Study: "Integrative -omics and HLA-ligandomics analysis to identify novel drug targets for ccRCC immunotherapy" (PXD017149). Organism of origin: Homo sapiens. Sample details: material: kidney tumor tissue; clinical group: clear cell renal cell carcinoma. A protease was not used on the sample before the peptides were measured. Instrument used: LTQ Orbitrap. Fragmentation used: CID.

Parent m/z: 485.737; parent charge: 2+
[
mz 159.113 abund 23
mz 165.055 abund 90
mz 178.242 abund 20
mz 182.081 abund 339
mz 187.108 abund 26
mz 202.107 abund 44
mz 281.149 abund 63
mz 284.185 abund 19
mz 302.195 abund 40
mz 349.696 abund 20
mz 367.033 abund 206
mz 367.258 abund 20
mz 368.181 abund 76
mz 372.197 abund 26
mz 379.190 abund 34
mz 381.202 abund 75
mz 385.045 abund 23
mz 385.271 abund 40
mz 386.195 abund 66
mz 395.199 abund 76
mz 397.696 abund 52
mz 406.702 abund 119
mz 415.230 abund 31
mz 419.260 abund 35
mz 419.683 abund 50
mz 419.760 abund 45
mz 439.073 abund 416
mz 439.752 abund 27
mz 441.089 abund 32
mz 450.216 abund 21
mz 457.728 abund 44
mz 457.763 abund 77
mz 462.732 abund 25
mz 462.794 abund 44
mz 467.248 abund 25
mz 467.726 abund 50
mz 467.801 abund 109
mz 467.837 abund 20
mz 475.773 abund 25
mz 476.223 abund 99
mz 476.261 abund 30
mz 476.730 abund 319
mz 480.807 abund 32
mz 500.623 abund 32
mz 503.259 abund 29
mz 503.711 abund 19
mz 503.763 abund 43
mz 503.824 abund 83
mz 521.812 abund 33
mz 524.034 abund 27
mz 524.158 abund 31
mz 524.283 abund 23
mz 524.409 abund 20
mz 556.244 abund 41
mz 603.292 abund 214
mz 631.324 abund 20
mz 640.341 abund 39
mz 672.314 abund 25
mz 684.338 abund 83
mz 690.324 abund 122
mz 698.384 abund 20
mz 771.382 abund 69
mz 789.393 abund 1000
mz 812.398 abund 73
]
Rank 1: ASQKGMSVY
Confidence: secure
PTMs: none | Explained intensity: 56% | Bond coverage: 7 of 8 | Source protein: Calponin-3 (CNN3, Q15417) | Residues: 253-261 | Protein's organism: Homo sapiens | Precursor neutral mass: 969.459 Da | Stretches of unproven order: G5-M6
Peak labels: int(SV-CO) (159.113), y1 (182.081), int(SV) (187.108), y2 (281.149), y3 (368.181), b8-H2O++ (386.195), b8++ (395.199), y7-H2O++ (397.696), y7++ (406.702), b4 (415.230), y8++ (450.216), parent-H2O++ (476.730), y5 (556.244), b6 (603.292), b7-H2O (672.314), y6 (684.338), b7 (690.324), b8-H2O (771.382), b8 (789.393), y7 (812.398)